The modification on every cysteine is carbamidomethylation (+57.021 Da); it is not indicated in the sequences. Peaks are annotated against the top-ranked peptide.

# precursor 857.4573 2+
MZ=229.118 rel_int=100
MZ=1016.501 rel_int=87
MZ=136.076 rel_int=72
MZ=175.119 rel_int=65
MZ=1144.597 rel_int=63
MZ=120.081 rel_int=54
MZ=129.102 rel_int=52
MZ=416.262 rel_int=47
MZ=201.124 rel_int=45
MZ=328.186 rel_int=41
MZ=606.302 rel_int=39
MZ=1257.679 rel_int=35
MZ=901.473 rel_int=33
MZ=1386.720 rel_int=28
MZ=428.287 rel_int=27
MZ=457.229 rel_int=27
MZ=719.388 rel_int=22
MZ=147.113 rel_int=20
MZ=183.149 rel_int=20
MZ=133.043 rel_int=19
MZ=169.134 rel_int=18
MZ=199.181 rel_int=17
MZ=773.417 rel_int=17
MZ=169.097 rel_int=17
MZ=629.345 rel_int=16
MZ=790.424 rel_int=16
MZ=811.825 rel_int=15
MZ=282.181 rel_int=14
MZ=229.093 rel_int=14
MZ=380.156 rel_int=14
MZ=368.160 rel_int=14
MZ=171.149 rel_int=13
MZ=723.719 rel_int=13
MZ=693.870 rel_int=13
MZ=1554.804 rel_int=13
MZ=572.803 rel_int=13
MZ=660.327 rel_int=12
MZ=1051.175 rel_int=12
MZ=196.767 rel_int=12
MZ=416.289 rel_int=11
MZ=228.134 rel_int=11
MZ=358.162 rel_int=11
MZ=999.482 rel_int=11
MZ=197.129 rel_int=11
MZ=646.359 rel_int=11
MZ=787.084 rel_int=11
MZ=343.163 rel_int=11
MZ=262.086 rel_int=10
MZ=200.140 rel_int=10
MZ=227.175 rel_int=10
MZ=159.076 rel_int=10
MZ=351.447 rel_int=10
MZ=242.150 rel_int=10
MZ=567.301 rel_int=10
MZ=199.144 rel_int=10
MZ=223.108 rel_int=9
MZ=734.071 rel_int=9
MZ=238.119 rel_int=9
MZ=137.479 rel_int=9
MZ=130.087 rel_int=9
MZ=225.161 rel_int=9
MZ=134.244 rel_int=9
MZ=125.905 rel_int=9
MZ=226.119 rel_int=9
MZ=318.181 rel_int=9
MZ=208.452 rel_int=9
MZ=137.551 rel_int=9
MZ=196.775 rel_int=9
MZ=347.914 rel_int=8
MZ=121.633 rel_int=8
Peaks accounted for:
m/z 229.118: b2
m/z 1016.501: y8
m/z 175.119: y1
m/z 1144.597: y9
m/z 416.262: y3
m/z 201.124: a2
m/z 328.186: b3
m/z 1257.679: y10
m/z 901.473: y7
m/z 1386.720: y11
m/z 457.229: b4
m/z 773.417: y6
m/z 629.345: y10++
m/z 693.870: y11++
m/z 572.803: y9++
m/z 660.327: y5
m/z 358.162: internal-LED
m/z 999.482: y8-NH3
m/z 242.150: internal-QL
Likeliest peptide: DLVELKDQLEDIQR (99%)
Matched intensity: 46%; Bond coverage: 10 of 13; Protein match: Uncharacterized protein (LOC127375666, A0A8C4DXN2); Precursor neutral mass: 1712.900 Da

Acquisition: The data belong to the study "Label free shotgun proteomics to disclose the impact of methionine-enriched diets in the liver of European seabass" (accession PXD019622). The sample material stems from Dicentrarchus labrax. Experimental condition: material: liver; time: 85 days of feeding. The digest was prepared with trypsin. Instrument = Q Exactive.